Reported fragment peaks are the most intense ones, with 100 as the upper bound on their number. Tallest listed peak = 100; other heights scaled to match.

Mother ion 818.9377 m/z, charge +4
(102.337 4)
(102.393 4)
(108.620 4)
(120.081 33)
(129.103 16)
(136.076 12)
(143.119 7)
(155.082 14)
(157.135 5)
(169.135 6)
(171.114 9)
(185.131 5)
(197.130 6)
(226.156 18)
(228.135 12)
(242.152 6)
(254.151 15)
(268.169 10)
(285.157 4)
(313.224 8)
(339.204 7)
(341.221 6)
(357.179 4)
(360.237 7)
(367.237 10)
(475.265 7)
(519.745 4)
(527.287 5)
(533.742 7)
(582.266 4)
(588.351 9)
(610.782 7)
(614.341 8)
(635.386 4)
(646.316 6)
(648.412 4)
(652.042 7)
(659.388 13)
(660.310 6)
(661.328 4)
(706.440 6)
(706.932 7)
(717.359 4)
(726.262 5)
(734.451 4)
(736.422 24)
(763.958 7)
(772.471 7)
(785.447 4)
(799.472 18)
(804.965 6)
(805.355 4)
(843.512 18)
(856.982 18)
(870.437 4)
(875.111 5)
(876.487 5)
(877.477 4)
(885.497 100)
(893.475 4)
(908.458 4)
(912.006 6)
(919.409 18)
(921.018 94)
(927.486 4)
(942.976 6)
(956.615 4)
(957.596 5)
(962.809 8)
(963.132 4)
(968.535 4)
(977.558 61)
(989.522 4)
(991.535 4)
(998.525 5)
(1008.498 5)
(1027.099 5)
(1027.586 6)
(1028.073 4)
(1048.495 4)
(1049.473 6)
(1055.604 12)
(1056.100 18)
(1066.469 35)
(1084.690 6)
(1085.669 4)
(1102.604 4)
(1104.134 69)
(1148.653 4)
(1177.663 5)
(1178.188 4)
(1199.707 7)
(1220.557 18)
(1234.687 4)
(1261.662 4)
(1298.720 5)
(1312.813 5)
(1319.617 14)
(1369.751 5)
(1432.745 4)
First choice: VAGLGEMM[Oxidation]NFPGVLAGDADVLDKIALALDRGK (tentative); alternatively VAGLGEM[Oxidation]MNFPGVLAGDADVLDKIALALDRGK (tentative)
Taxon: Nitratidesulfovibrio vulgaris
Observed mass: 3271.722 Da
Fragment assignments for the leading candidate: 360.24: y3 +RGK, 475.27: y4 +D, 588.35: y5 +L, 659.39: y6 +A, 772.47: y7 +L, 843.51: y8 +A, 1084.69: y10 +KI, 1199.71: y11 +D, 1312.81: y12 +L, 706.44: y13(2+) +V, 763.96: y14(2+) +D, 799.47: y15(2+) +A, 856.98: y16(2+) +D, 885.50: y17(2+) +G, 921.02: y18(2+) +A, 614.34: y18(3+), 977.56: y19(2+) +L, 652.04: y19(3+), 1027.10: y20(2+) +V, 1055.60: y21(2+) +G, 1104.13: y22(2+) +P, 736.42: y22(3+), 1177.66: y23(2+) +F, 785.45: y23(3+), 1234.69: y24(2+) +N, 171.11: b2 +VA, 228.14: b3 +G, 341.22: b4 +L, 527.29: b6 +GE, 805.36: b8 +MM[Oxidation], 919.41: b9 +N, 1066.47: b10 +F, 1220.56: b12 +PG, 1319.62: b13 +V, 129.10: y1-18, 876.49: y17-18(2+), 912.01: y18-18(2+), 143.12: a2, 313.22: a4, 155.08: int PG, 157.14: int LA-28, 185.13: int LA, 242.15: int AGL, 254.15: int PGV, 357.18: int GLGE, 367.24: int PGVL, 120.08: imm F, 1056.10: y21(2+)+i

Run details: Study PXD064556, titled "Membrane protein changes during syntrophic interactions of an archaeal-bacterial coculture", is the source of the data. The study's record names Nitratidesulfovibrio vulgaris str. Hildenborough and Methanococcus maripaludis S2. Sample details: material: whole cells; medium: CCMA medium, anaerobic, 37 °C; time: stationary phase. The digestion used trypsin. Run on Orbitrap Exploris 480, fragmented with HCD.